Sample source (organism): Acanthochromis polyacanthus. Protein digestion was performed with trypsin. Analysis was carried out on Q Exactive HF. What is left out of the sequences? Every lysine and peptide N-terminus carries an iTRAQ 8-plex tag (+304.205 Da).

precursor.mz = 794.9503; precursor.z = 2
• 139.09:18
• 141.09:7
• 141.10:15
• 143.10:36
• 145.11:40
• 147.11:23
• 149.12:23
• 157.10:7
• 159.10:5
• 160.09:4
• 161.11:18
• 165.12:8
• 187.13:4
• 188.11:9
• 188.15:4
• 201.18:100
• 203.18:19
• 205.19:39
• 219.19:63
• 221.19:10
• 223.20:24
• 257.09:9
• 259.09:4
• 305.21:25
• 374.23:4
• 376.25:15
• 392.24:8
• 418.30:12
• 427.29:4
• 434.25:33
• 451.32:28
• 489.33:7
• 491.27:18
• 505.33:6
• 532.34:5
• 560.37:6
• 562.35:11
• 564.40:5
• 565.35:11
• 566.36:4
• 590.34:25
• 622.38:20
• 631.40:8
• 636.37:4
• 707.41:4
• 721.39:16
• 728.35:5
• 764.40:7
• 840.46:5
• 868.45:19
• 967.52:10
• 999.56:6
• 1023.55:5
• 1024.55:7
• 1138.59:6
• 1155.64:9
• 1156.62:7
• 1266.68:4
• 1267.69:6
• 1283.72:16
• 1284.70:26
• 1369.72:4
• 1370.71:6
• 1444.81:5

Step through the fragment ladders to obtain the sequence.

A neutral mass of 1587.886 Da follows from the precursor at m/z 794.9503 with charge 2+.

The y series goes from the C-terminus, and its starting value is water plus a proton (19.018):
y1 451.32: +432.30 = K(+304.21)
y2 565.35: +114.03 = N
y3 622.38: +57.03 = G
y 999.56: +377.18 = a stretch of undetermined residues
y 1155.64: +156.08 = possibly G + V (order not shown)
Final y -> MH+: 433.25 = E with the terminal +304.21

The b ladder begins at 1.007 (a proton) and is read from the N-terminus:
b1 434.25: +433.24 = E with the terminal +304.21
b2 491.27: +57.02 = G
b3 590.34: +99.07 = V
b4 721.39: +131.05 = M
b5 868.45: +147.06 = F
b6 967.52: +99.07 = V
b7 1024.55: +57.03 = G
b8 1138.59: +114.04 = N
The last b ion falls 432.29 short of MH+ minus water, which corresponds to K(+304.21)

Matched to EGVMFVGNK, 1587.890 Da calc.

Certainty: confident, 99%
Marked peaks:
451.32: y1
565.35: y2
622.38: y3
999.56: y6
1155.64: y8
434.25: b1
491.27: b2
590.34: b3
721.39: b4
868.45: b5
967.52: b6
1024.55: b7
1138.59: b8
562.35: a3
840.46: a5
305.21: cleaved tag